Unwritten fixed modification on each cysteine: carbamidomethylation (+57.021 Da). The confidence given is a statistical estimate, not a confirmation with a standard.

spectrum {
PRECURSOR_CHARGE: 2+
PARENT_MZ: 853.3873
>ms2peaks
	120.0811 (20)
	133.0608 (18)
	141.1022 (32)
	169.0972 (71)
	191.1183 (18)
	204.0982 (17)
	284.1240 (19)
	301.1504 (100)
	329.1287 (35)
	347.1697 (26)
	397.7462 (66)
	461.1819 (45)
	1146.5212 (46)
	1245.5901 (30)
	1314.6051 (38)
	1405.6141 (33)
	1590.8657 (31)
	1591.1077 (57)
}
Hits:
- AFQFVETHGEVCPAN - 90%
Share of listed intensity explained: 73%
Cleavages seen: 6 of 14
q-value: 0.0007
From protein: Thioredoxin-dependent peroxide reductase, mitochondrial (Prdx3, Q9Z0V6)
Position in protein: 219-233
Termini: one end was not made by the enzyme
Stretches of unproven order: A1-Q3, F4-E10
Marked peaks:
120.0811	imm F
133.0608	y1
141.1022	int PA-CO
169.0972	int PA
191.1183	a2
204.0982	y2
284.1240	y3-NH3
301.1504	y3
329.1287	int CPA
347.1697	b3
461.1819	y4
1146.5212	b10
1245.5901	b11
1405.6141	b12

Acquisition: Species: Rattus norvegicus. Sample details: method: nanoLC-MS/MS, data-dependent acquisition, label-free. The protease here was trypsin.